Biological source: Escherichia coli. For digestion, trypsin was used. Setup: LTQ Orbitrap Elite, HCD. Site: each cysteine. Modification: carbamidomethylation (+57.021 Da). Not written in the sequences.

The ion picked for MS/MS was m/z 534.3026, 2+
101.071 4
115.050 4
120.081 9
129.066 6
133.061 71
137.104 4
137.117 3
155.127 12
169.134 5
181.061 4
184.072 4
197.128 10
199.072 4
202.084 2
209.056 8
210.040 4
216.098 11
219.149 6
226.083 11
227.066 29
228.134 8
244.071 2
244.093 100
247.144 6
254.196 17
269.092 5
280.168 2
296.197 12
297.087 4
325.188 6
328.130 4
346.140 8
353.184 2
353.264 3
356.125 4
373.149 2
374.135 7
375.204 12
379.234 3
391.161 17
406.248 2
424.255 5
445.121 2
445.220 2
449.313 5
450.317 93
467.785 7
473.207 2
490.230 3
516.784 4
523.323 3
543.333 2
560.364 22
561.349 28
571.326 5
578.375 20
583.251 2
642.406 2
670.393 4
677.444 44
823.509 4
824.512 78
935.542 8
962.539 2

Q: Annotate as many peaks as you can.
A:
  155.127 y1 +K(+8)
  254.196 y2 +V
  353.264 y3 +V
  450.317 y4 +P
  578.375 y5 +Q
  677.444 y6 +V
  824.512 y7 +F
  244.093 b2 +DQ
  391.161 b3 +F
  490.230 b4 +V
  137.117 y1-18
  561.349 y5-17
  935.542 y8-17
  226.083 b2-18
  227.066 b2-17
  373.149 b3-18
  374.135 b3-17
  473.207 b4-17
  216.098 a2
  169.134 internal-PV-28
  197.128 internal-PV
  219.149 internal-FV-28
  228.134 internal-VQ
  247.144 internal-FV
  296.197 internal-PVV
  325.188 internal-VQP
  375.204 internal-QFV
  424.255 internal-VQPV
  101.071 imm. Q
  120.081 imm. F

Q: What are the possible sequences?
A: DQFVQPVVK(+8) (confidence 99%)

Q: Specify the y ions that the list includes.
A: y1, y2, y3, y4, y5, y6 and y7.

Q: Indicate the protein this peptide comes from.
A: Osmotically-inducible putative lipoprotein OsmE (osmE, P0ADB2), residues 29 to 37.